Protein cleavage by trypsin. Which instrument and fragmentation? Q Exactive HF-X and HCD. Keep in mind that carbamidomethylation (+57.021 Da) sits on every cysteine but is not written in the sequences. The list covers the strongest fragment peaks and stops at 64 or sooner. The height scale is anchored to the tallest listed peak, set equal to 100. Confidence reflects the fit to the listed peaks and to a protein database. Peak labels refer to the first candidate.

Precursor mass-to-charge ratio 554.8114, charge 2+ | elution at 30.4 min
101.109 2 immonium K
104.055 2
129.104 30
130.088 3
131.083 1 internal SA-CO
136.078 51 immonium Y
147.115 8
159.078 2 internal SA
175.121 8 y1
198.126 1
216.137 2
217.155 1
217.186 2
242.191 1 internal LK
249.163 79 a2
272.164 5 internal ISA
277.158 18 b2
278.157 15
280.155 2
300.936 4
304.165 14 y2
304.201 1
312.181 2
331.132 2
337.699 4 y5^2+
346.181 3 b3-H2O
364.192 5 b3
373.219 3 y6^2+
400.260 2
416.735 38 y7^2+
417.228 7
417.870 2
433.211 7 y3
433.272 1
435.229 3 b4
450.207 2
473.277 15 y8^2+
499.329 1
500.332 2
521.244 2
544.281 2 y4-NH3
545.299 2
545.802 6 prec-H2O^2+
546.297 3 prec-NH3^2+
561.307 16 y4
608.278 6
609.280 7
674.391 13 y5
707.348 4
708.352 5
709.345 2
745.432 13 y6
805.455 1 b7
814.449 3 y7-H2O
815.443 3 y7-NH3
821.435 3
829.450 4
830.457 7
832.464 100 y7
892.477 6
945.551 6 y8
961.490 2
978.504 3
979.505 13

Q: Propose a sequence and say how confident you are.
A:
* YISALKEER, 0.99
Likely interfering peptide: KSALVSAGDMK (2+, m/z 553.80): y1 147.115, b2 216.137, y2 278.157, b4 400.260, y4 450.207, b5 499.329, y5 521.244, y6 608.278, y7 707.348, b9 829.450, y10 978.504